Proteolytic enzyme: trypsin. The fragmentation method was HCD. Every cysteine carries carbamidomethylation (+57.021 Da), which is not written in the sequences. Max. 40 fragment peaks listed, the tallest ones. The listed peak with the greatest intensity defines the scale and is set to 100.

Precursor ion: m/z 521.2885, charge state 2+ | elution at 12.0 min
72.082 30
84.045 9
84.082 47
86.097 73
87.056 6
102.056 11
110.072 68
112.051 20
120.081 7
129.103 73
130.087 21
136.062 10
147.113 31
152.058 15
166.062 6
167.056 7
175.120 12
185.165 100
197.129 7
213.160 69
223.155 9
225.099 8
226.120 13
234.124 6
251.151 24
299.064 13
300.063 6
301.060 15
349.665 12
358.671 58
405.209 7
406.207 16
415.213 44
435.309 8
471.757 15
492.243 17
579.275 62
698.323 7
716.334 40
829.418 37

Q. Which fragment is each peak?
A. y1 +K (147.11), y4 +SGN (405.21), y5 +S (492.24), y6 +S (579.28), y7 +H (716.33), y7++ (358.67), y8 +L (829.42), y8++ (415.21), y9++ +I (471.76), b2 +VI (213.16), y1-H2O (129.10), y1-NH3 (130.09), y7-H2O (698.32), y7-H2O++ (349.67), y8-H2O++ (406.21), a2 (185.17), LH-CO internal (223.16), HS internal (225.10), LH internal (251.15), imm. V (72.08), imm. K-NH3 (84.08), imm. L/I (86.10), imm. N (87.06), imm. H (110.07)

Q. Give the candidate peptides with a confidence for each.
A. VILHSSSGNK
Estimated probability: 99%

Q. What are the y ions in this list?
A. y1, y4, y5, y6, y7, y8 and y9.

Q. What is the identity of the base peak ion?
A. The peak at m/z 185.165 belongs to a2, i.e. the first 2 residues (VI), charge 1+, minus CO.

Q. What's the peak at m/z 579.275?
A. That's y6 at m/z 579.275, in other words the last 6 residues (SSSGNK), charge 1+.

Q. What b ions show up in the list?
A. b2.